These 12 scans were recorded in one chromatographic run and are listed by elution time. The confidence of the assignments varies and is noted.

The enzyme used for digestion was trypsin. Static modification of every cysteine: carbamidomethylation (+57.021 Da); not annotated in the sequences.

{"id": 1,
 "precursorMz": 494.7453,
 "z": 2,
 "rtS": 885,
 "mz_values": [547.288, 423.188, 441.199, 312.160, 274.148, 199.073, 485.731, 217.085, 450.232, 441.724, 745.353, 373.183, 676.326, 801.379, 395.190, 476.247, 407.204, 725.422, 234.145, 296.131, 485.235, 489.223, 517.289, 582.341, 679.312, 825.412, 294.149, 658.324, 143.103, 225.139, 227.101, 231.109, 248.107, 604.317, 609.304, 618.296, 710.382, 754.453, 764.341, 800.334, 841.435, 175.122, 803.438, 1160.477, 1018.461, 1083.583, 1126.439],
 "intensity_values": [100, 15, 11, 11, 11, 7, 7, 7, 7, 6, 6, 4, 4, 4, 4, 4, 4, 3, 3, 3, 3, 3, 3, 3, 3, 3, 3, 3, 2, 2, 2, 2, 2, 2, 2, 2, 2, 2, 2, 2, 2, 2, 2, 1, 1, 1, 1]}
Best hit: no reliable match

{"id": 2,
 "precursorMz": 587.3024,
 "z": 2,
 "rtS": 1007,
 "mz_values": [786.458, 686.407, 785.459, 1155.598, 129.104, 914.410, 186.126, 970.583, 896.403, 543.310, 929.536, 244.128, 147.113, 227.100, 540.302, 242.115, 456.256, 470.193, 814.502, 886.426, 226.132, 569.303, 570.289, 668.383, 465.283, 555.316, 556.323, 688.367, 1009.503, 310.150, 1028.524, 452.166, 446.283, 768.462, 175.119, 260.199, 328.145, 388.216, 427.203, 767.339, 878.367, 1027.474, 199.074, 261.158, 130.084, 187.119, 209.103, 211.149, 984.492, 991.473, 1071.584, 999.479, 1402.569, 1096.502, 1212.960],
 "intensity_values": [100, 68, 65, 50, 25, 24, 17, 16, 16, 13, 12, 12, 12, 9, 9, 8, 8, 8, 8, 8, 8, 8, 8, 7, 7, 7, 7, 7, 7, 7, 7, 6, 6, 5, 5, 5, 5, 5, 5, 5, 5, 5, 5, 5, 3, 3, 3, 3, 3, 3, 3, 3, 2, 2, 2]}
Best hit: EDDKPETVIK (85%)
Fragment matches:
147.113 → y_1
260.199 → y_2
686.407 → y_6
814.502 → y_7
929.536 → y_8
914.410 → b_8
1027.474 → b_9
129.104 → y_1-H2O
130.084 → y_1-NH3
456.256 → y_8-H2O++
470.193 → b_4-H2O
896.403 → b_8-H2O
1009.503 → b_9-H2O
540.302 → int. PETVI

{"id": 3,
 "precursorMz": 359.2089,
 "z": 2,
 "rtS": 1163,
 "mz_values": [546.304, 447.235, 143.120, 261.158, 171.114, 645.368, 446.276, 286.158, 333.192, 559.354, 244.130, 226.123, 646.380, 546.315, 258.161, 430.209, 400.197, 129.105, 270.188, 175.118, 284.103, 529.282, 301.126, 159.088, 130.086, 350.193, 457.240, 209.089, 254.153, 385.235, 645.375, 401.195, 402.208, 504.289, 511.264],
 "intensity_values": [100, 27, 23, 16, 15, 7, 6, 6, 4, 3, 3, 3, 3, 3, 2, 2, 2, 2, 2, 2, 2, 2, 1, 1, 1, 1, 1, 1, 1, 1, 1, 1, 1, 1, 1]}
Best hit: no reliable match

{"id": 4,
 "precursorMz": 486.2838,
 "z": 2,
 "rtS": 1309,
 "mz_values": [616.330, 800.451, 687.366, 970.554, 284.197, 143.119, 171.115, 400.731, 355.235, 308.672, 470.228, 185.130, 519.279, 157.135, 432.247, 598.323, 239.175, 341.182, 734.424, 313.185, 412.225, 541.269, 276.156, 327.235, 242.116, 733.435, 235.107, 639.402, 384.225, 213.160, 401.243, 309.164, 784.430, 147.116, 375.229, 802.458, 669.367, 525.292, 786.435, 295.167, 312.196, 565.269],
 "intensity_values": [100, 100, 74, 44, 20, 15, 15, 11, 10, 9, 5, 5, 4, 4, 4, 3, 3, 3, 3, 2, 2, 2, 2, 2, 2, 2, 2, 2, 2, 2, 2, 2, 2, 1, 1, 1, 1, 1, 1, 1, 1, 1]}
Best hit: AVIAPSGVEK at M+1 (90%)
Fragment matches:
276.156 → y_2
375.229 → y_3
432.247 → y_4
519.279 → y_5
616.330 → y_6
308.672 → y_6++
687.366 → y_7
800.451 → y_8
400.731 → y_8++
171.115 → b_2
284.197 → b_3
355.235 → b_4
598.323 → y_6-H2O
669.367 → y_7-H2O
143.119 → a_2
970.554 → parent
157.135 → int. IA-CO
185.130 → int. IA
213.160 → int. VI
242.116 → int. PSG
341.182 → int. PSGV
470.228 → int. PSGVE

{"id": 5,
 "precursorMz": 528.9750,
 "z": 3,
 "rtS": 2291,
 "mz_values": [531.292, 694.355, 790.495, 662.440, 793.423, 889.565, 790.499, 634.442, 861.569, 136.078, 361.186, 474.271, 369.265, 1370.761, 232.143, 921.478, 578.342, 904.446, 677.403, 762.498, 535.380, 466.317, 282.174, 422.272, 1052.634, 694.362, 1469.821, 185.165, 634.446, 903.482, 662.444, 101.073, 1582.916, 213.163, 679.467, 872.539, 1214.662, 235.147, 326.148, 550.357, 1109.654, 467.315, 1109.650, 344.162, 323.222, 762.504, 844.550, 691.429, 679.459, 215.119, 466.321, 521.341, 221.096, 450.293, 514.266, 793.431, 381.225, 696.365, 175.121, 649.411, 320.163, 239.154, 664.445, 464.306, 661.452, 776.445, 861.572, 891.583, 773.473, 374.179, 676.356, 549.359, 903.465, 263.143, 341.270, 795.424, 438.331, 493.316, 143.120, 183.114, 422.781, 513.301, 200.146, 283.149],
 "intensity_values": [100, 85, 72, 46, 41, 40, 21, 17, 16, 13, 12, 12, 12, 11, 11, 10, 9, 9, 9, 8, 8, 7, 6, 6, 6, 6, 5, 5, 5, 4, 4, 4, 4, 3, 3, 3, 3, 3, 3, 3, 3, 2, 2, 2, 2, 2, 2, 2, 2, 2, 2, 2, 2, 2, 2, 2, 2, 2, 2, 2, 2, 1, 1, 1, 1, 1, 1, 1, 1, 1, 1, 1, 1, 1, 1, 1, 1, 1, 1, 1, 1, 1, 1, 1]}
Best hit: not identified

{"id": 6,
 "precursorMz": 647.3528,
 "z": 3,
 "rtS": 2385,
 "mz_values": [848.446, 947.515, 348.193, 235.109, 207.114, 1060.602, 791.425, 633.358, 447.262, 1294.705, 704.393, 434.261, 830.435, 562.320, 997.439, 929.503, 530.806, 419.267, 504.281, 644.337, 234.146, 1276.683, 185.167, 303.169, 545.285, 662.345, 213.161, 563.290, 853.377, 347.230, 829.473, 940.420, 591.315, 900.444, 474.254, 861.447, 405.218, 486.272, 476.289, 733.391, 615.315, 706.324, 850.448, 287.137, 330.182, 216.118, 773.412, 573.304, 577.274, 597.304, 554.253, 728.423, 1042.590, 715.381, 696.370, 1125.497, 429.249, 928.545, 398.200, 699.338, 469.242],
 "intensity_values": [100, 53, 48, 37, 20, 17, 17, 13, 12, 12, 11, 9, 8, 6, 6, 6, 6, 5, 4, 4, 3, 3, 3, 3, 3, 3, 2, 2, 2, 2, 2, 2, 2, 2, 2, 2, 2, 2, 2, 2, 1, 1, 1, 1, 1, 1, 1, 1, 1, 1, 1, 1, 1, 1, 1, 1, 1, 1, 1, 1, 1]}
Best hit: unassigned
A peptide near this m/z would explain some peaks: GLQGSFEELCR, charge 2, m/z 648.30; its peaks: y_4 577.274, y_5 706.324, y_7 940.420, y_8 997.439, y_9 1125.497

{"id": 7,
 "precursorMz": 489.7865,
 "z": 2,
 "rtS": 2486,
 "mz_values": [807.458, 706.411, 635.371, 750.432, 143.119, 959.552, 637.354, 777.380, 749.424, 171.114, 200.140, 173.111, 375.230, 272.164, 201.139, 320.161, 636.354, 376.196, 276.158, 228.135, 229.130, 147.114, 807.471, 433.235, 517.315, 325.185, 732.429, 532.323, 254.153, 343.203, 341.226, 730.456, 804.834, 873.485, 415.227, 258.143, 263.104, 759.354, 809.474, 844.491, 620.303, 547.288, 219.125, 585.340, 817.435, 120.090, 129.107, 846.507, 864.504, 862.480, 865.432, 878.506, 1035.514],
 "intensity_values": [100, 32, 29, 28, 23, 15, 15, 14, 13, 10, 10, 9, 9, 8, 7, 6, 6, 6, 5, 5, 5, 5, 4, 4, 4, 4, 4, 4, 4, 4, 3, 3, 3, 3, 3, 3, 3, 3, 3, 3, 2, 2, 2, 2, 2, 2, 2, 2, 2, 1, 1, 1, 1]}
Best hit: unknown

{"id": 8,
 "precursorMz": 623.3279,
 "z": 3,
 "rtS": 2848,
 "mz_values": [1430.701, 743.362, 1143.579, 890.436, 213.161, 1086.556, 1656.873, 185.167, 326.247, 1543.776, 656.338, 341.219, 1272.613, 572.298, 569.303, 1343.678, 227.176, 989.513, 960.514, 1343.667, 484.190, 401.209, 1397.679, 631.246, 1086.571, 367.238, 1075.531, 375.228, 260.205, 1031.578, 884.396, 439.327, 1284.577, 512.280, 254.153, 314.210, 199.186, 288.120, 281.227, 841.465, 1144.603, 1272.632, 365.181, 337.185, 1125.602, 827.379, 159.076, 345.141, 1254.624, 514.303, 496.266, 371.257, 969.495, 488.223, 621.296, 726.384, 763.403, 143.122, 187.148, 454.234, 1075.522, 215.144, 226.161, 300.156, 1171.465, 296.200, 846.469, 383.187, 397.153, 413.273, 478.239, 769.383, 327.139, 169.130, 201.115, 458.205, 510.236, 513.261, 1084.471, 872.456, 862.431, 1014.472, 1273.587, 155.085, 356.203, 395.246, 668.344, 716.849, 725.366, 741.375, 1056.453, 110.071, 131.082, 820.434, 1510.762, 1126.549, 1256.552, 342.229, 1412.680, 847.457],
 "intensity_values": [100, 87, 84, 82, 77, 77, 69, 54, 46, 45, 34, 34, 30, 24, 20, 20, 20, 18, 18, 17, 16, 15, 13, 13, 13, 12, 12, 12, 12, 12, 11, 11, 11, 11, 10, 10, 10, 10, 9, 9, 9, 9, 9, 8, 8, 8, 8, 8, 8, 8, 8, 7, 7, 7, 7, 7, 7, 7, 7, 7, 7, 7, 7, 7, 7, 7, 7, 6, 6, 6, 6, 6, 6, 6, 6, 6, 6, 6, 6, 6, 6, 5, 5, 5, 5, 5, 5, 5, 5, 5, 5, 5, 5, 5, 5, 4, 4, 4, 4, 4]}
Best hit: not identified

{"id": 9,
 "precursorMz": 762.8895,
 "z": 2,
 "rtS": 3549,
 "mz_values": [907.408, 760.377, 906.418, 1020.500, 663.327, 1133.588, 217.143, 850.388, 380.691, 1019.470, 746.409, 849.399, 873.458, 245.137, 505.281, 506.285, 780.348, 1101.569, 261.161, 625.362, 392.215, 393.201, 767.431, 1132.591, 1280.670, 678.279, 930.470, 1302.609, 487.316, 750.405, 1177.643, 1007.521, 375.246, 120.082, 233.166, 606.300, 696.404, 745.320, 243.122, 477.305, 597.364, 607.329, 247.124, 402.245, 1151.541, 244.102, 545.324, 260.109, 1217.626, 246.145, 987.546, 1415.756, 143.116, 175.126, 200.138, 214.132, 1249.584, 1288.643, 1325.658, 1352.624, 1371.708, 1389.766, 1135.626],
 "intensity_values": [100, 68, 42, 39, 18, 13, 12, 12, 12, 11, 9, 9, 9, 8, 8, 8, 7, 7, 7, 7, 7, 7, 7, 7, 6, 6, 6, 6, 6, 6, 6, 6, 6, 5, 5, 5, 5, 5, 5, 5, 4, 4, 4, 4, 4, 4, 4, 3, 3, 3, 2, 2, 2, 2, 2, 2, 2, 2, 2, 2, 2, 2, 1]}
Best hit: unassigned

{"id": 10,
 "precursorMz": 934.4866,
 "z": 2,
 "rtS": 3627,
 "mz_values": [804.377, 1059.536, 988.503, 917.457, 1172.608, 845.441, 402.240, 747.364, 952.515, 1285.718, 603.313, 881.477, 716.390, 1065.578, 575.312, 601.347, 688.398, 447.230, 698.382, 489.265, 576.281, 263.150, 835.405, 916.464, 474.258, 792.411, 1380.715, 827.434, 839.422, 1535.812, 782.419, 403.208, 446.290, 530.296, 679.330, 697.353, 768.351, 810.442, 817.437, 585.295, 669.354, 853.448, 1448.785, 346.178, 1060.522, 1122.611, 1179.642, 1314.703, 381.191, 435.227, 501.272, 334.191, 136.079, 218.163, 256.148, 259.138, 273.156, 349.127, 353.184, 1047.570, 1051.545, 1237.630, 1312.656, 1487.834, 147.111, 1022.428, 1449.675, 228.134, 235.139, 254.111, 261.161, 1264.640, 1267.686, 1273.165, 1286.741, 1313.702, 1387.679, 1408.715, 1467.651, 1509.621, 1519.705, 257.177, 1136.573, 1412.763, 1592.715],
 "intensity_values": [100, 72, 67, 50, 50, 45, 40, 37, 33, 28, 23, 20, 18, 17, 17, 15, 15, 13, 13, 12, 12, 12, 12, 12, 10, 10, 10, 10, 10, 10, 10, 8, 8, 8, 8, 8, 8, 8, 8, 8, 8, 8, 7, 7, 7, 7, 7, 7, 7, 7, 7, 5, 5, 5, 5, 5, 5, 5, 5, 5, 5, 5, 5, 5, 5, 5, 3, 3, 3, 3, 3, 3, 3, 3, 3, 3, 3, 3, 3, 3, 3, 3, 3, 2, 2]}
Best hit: no reliable match

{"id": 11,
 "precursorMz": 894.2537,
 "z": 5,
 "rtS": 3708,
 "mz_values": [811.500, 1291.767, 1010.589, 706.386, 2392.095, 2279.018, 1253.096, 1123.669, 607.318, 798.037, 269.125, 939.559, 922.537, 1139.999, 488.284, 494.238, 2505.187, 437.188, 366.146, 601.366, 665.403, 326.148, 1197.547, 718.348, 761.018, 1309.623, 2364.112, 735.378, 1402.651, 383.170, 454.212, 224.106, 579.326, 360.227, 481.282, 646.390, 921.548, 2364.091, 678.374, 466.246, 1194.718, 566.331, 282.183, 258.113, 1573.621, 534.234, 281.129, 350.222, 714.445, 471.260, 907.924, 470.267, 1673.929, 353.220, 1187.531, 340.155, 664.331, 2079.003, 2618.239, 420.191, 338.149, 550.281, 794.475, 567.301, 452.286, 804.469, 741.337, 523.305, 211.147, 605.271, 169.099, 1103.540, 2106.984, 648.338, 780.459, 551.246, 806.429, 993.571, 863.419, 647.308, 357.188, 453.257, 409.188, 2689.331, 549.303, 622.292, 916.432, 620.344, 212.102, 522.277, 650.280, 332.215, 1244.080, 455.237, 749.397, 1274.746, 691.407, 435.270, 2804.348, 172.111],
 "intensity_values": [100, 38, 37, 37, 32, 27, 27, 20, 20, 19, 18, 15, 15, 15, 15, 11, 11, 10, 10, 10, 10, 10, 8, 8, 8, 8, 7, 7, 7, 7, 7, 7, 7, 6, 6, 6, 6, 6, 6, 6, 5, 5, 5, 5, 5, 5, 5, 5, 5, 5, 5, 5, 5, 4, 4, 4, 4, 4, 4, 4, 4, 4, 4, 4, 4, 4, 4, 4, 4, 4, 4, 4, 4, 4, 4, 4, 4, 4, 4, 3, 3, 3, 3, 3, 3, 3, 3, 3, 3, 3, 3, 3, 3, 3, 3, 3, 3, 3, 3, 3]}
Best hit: not identified

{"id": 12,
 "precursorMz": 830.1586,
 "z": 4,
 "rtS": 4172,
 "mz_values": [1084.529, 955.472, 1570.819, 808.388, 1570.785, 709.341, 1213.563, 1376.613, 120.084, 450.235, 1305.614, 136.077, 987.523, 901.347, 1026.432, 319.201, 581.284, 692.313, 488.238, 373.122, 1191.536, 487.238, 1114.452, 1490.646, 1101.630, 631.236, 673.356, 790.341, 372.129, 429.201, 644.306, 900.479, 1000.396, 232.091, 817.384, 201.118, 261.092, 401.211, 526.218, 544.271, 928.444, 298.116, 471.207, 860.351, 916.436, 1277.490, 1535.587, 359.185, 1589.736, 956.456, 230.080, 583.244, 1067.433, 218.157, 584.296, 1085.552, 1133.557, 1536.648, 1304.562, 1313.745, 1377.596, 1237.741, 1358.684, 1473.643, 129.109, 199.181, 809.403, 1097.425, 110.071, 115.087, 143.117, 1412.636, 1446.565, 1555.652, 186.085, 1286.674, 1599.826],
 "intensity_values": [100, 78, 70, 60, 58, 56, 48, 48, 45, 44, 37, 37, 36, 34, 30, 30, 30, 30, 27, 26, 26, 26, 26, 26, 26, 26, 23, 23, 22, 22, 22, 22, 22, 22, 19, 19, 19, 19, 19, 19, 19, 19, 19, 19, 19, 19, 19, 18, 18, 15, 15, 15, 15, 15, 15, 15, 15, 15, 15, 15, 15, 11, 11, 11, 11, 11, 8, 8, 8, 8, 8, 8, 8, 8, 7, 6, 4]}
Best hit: KTNGSPCDPSFLLACVPCNVISTVIFQHR (50%)
Fragment matches:
987.523 → y_8
1313.745 → y_11
1570.819 → y_13
401.211 → b_4
488.238 → b_5
860.351 → b_8
1304.562 → b_12
709.341 → b_13++
471.207 → b_5-NH3
1026.432 → b_10-H2O
110.071 → imm H
120.084 → imm F